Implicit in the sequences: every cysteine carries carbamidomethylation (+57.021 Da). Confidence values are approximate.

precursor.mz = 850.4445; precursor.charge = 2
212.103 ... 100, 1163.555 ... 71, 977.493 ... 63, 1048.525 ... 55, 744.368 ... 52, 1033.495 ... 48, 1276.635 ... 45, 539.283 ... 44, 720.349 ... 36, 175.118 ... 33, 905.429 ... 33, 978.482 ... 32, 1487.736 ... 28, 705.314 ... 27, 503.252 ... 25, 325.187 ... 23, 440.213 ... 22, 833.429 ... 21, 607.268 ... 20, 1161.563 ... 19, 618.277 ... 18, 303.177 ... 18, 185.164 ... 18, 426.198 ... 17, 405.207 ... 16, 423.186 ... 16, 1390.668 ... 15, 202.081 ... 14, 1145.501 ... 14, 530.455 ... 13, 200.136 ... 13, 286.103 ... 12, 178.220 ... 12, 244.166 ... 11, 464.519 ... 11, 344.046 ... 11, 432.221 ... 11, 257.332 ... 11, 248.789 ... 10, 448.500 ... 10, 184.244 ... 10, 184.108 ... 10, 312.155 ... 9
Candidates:
- IVPNIDAGSIISDTER, 0.99
Chemical formula: C72H122N20O27; Calculated monoisotopic mass: 1698.8788 Da; Mass error: -2.6 ppm; Intensity explained: 57%; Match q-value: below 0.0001; Measured neutral mass: 1698.874 Da; Residues whose order the peaks leave open: I1-V2, G8-S9, S12-D13, T14-E15
Labelled peaks: 175.118 y1; 184.108 internal PN-CO; 185.164 a2; 212.103 internal PN; 325.187 internal PNI; 405.207 y3; 440.213 internal PNID; 607.268 y5; 720.349 y6; 744.368 y14^2; 833.429 y7; 977.493 y9; 1048.525 y10; 1163.555 y11; 1276.635 y12; 1390.668 y13; 1487.736 y14

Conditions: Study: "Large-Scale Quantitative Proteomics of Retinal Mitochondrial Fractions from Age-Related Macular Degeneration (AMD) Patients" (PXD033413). Sample origin: Homo sapiens. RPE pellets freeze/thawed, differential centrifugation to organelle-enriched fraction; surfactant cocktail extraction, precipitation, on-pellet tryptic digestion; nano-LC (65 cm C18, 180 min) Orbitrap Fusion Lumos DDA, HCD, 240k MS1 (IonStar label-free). Experimental condition: material: retinal pigment epithelium, organelle-enriched fraction; clinical group: no AMD (Minnesota Grading System stage 1). The protein sample was treated with trypsin for digestion. Note that the instrument was Orbitrap Fusion Lumos.